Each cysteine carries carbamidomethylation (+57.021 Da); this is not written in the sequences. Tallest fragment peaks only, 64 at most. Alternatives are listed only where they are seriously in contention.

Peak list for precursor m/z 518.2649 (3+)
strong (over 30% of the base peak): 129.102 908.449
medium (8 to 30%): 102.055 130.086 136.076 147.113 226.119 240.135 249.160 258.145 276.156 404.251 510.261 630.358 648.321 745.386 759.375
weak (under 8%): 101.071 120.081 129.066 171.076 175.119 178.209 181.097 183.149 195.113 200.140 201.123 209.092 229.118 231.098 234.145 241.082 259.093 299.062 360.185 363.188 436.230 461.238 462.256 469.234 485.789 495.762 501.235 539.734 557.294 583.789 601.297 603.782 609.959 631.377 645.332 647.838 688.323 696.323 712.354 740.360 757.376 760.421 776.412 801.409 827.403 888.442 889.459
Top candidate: no confident match
Precursor neutral mass: 1551.773 Da

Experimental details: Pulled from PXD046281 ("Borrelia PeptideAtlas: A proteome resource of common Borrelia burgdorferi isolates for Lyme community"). Sample species: Borreliella burgdorferi. Experimental condition: run type: fraction series; strain: B31-5A4; extract: total proteome, high pH reversed-phase fractionation; fraction: fraction 7.